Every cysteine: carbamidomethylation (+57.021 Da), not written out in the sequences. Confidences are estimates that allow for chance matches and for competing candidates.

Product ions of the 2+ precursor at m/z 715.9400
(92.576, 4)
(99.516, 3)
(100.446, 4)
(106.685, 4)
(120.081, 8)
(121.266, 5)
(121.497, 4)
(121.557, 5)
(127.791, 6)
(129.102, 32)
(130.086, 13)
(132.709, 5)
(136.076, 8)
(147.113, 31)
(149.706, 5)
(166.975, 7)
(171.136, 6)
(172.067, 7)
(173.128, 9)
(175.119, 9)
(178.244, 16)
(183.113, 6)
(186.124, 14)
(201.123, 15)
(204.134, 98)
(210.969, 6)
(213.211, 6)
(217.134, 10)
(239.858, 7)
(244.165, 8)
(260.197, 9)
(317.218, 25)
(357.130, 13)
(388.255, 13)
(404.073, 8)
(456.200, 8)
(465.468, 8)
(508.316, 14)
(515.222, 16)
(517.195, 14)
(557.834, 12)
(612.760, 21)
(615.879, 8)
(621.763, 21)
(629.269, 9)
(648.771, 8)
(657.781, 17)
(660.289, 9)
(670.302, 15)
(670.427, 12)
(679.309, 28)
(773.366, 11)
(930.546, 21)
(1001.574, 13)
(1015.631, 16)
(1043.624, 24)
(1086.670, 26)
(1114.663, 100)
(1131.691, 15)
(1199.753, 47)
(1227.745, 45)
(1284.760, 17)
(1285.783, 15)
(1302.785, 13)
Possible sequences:
  LSVTLRPYLAIGK, 50%
  LSVTLRPYLALGK, 50%
These differ only by I and L, which have the same mass.
Observed mass: 1429.865 Da
Annotated peaks under the best match: 1114.663 b10 | 204.134 y2 | 1199.753 a11 | 1227.745 b11 | 129.102 y1-H2O | 147.113 y1 | 1086.670 a10 | 317.218 y3 | 1043.624 b9 | 930.546 b8 | 1284.760 b12 | 1015.631 a9 | 201.123 b2 | 1131.691 y10 | 186.124 y2-H2O | 388.255 y4 | 130.086 y1-NH3 | 670.427 b6 | 557.834 b10²⁺ | 173.128 a2 | 615.879 y11²⁺ | 136.076 Y immonium | 183.113 b2-H2O

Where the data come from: This sample is of Prevotella intermedia ATCC 25611 = DSM 20706 origin. Sample conditions: strain: ATCC 25611; medium: brain-heart infusion and tryptic soy broth with hemin, vitamin K and cysteine; time: 24 h growth. The peptides result from digestion with trypsin. Which instrument? Orbitrap Fusion Lumos.